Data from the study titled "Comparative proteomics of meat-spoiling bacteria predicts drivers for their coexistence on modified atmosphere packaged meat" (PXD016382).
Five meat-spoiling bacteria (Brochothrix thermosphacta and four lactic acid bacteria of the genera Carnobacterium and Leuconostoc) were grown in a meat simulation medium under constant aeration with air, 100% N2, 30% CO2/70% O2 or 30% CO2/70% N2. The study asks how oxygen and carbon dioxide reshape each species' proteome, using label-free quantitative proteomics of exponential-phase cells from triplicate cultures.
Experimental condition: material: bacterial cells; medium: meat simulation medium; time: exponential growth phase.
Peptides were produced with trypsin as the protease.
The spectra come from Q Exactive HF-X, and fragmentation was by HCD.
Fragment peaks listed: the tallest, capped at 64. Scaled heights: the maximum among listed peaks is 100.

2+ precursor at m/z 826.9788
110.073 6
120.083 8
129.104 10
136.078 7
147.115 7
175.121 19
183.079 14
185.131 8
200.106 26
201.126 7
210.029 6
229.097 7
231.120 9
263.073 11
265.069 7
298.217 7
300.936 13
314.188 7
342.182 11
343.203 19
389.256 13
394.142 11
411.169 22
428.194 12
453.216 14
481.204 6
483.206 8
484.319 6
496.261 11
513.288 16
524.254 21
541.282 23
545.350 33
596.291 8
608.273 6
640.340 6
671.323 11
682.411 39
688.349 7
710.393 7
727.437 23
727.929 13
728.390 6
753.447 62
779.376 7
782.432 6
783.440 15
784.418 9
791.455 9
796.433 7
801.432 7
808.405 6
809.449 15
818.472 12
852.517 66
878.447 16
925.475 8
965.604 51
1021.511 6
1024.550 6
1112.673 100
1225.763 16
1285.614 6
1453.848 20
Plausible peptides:
1. AQGGNIFIVAHGVTIR (99%)
Modifications: none | Calculated mass: 1651.9158 Da | Precursor error: +16.5 ppm | Bond coverage: 11 of 15 | Precursor neutral mass: 1651.943 Da | Order taken from the database: G3-N5, G12-V13, T14-I15
Peaks accounted for:
175.121,y1
389.256,y3
545.350,y5
682.411,y6
753.447,y7
852.517,y8
965.604,y9
1112.673,y10
1225.763,y11
1453.848,y14
727.437,y14^2
791.455,y15^2
200.106,b2
428.194,b5
541.282,b6
688.349,b7
801.432,b8
183.079,b2-NH3
411.169,b5-NH3
524.254,b6-NH3
671.323,b7-NH3
784.418,b8-NH3
513.288,a6
818.472,precursor-NH3^2
201.126,internal VT
229.097,internal GGN
342.182,internal GGNI
110.073,H immonium
120.083,F immonium